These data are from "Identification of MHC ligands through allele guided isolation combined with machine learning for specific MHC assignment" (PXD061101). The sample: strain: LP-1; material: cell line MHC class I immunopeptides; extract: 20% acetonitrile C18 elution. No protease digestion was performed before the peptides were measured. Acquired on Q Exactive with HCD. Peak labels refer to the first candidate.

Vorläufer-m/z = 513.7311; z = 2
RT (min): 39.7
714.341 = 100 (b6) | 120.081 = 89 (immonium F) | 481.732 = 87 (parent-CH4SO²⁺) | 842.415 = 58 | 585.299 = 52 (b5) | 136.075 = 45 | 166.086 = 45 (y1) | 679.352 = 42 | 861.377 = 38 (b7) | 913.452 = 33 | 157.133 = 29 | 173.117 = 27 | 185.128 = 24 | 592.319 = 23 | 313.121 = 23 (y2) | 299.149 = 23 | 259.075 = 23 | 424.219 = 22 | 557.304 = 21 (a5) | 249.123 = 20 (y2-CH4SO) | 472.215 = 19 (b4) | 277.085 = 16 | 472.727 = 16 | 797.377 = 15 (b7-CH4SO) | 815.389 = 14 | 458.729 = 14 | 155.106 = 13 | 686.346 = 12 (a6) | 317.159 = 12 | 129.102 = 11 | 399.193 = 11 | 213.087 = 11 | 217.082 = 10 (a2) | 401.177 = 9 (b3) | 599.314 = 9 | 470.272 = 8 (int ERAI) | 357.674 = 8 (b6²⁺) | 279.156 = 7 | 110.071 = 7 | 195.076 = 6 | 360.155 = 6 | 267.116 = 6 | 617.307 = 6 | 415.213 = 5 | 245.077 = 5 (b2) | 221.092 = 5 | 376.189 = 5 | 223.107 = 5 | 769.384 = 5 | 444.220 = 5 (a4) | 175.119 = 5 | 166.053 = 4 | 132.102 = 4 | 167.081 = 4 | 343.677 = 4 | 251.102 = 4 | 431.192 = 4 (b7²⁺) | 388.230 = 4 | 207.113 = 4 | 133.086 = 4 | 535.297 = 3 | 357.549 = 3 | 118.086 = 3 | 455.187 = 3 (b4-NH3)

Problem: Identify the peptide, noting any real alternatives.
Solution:
1. DERAIEM[Oxidation]F | 0.99

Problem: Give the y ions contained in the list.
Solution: y1 and y2.